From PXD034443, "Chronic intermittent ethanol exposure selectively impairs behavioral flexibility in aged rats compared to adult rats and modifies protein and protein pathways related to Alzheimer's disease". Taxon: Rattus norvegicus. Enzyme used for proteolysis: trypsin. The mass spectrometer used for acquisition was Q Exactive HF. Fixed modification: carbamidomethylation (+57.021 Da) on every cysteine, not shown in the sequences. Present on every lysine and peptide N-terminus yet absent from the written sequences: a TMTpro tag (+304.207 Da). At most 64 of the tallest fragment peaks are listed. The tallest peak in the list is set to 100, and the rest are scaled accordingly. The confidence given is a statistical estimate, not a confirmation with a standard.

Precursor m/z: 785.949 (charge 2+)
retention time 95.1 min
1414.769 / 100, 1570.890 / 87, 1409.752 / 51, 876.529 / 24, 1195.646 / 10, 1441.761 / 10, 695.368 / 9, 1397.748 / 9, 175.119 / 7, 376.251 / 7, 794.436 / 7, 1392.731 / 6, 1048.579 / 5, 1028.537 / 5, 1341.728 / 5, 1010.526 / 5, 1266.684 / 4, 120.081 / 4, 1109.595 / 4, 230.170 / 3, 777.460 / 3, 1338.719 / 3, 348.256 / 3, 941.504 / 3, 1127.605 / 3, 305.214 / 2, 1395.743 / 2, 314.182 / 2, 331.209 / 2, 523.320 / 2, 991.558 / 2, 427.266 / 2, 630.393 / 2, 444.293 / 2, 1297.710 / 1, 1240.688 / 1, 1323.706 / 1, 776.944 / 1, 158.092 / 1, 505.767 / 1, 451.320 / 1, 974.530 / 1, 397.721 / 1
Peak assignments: [(175.119, "y1"), (331.209, "y3"), (444.293, "y4"), (630.393, "y6"), (777.460, "y7"), (876.529, "y8"), (991.558, "y9"), (1048.579, "y10"), (1195.646, "y11"), (376.251, "b1"), (523.320, "b2"), (695.368, "b4"), (794.436, "b5"), (941.504, "b6"), (1028.537, "b7"), (1127.605, "b8"), (1240.688, "b9"), (1297.710, "b10"), (158.092, "y1-NH3"), (314.182, "y3-NH3"), (427.266, "y4-NH3"), (974.530, "y9-NH3"), (1010.526, "b7-H2O"), (1109.595, "b8-H2O"), (348.256, "a1"), (776.944, "p-H2O^2+"), (1570.890, "p"), (120.081, "imm F"), (305.214, "intact tag")]
Matches:
* AFGDVFSVIGVR | firm
Modified residues: only the fixed ones
Calculated monoisotopic mass: 1569.8840 Da
Share of listed intensity explained: 51%
Cleavages seen: 11 of 11
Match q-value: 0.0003
Source protein: PRKCA-binding protein (Pick1, Q9EP80)
Location: 186-197
Neutral mass: 1569.883 Da